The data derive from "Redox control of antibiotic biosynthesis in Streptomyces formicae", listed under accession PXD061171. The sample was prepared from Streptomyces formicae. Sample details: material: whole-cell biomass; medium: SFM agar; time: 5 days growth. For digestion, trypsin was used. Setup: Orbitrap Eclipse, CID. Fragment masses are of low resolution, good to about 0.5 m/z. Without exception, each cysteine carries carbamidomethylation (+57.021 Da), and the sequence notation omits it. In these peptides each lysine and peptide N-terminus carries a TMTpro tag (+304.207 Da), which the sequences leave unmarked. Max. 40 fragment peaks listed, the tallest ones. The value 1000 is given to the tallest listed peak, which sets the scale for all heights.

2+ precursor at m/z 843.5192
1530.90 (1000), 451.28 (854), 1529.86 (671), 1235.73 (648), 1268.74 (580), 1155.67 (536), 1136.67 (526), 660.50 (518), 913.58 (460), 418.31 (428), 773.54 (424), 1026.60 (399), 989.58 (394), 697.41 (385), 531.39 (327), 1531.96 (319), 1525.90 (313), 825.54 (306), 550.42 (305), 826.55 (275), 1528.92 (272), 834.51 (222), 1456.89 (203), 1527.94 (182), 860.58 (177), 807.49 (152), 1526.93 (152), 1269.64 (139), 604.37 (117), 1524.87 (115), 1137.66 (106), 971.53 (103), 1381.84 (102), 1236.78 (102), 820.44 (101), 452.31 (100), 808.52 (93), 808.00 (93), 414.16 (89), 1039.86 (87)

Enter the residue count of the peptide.
9 residues long.

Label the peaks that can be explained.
{"y4²⁺": 414.16, "b1": 418.31, "y1": 451.28, "y1+i": 452.31, "b2": 531.39, "y2": 550.42, "b3": 660.50, "y3": 697.41, "b4": 773.54, "y4": 826.55, "precursor-H2O²⁺": 834.51, "b5": 860.58, "y5": 913.58, "b6-H2O": 971.53, "b6": 989.58, "y6": 1026.60, "b7": 1136.67, "y7": 1155.67, "b8": 1235.73, "b8+i": 1236.78, "y8": 1268.74, "y8+i": 1269.64}

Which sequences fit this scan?
LIELSEFVK
Confidence: near certain, 99%
Alternatives: nothing close

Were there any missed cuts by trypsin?
No missed cleavages.